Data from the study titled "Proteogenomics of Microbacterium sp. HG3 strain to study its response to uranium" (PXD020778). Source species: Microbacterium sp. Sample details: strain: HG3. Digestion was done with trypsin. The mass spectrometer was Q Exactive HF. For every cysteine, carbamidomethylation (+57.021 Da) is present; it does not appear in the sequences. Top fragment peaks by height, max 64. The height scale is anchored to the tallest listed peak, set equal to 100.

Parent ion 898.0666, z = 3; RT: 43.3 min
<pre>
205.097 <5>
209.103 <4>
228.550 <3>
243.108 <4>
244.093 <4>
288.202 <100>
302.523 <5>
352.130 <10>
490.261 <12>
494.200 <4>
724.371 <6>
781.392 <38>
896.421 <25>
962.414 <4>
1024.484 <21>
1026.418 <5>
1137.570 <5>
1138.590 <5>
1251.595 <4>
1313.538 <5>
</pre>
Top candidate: GFM[Oxidation]MTAHAYTADQNLQDGPHSDLR (80%) or GFMM[Oxidation]TAHAYTADQNLQDGPHSDLR (20%)
Localization is not certain.
Measured neutral mass: 2691.178 Da
Fragment assignments (best match):
b2	205.097
internal AH	209.103
internal QN	243.108
internal DQ	244.093
y2	288.202
b3	352.130
y4	490.261
y6	724.371
y7	781.392
y8	896.421
b9-64	962.414
y9	1024.484
b9	1026.418
y10	1137.570
y11	1251.595
b12	1313.538